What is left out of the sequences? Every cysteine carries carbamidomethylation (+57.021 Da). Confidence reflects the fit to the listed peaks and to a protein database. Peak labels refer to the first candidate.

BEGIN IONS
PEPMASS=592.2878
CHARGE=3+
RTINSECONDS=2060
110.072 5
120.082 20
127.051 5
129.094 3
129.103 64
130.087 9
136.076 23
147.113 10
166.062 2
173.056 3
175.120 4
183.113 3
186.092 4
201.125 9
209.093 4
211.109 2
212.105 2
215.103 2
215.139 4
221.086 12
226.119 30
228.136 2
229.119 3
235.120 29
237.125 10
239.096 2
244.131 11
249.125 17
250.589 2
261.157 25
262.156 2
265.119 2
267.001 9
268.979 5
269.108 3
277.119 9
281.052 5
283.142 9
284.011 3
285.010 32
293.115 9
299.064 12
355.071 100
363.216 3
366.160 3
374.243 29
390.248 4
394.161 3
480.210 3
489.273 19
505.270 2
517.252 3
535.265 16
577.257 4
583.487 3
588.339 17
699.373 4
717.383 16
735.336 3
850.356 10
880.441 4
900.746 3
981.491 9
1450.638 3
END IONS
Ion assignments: 110.072 is imm(H), 129.103 is y(1)-18, 130.087 is y(1)-17, 136.076 is imm(Y), 147.113 is y(1), 173.056 is b(2), 244.131 is y(2)-17, 261.157 is y(2), 283.142 is b(3)-18, 363.216 is internal KPH, 366.160 is internal PHM, 374.243 is y(3), 394.161 is internal TYE, 489.273 is y(4), 517.252 is b(5)-18, 535.265 is b(5), 588.339 is y(5), 699.373 is y(6)-18, 717.383 is y(6), 880.441 is y(7), 981.491 is y(8)
Candidates, best first:
1. GDKPHMQTYEVDLNK	near certain, 99%
Modified residues: none | Formula: C76H119N21O26S | Error: +3.4 ppm | Intensity explained: 42% | Backbone bonds with an ion: 10 of 14

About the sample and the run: Material from Homo sapiens was analysed. The spectra were recorded with HCD fragmentation.